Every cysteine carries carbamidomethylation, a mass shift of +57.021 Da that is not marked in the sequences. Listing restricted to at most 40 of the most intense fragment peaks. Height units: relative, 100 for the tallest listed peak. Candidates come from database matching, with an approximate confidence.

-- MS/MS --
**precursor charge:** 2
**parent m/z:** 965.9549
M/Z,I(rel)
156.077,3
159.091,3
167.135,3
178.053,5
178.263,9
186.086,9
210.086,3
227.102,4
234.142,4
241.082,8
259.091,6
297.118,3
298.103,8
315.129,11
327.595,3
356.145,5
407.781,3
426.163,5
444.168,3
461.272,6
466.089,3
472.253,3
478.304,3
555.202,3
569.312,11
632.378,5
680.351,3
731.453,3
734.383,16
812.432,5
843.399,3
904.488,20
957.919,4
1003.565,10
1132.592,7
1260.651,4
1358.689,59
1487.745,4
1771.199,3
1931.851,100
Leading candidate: EEGQEPEEVGISWGAVSK, near certain, 99%
Molecular formula: C83H127N21O32 | Mass error: -0.2 ppm | Matched intensity: 52% | Bonds covered: 9 of 17 | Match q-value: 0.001 | Observed mass: 1929.895 Da | Order not shown by the fragments: G3-Q4, P6-E7, G10-I11, S12-W13, G14-V16, S17-K18
Ion assignments:
m/z 159.091: immonium W
m/z 186.086: internal-GQ
m/z 227.102: internal-EP
m/z 234.142: y2
m/z 241.082: b2-H2O
m/z 259.091: b2
m/z 297.118: internal-EGQ-H2O
m/z 298.103: b3-H2O
m/z 315.129: internal-EGQ
m/z 356.145: internal-EPE
m/z 426.163: b4-H2O
m/z 444.168: b4
m/z 461.272: y5
m/z 555.202: b5-H2O
m/z 734.383: y7
m/z 904.488: y9
m/z 1003.565: y10
m/z 1132.592: y11
m/z 1358.689: y13
m/z 1487.745: y14

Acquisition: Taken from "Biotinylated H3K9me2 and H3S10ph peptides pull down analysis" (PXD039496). The material is from Mus musculus. The digest was prepared with trypsin. The instrument was Orbitrap Fusion Lumos. The peak lists were processed by MaxQuant, which moves fragments of known charge to their 1+ m/z.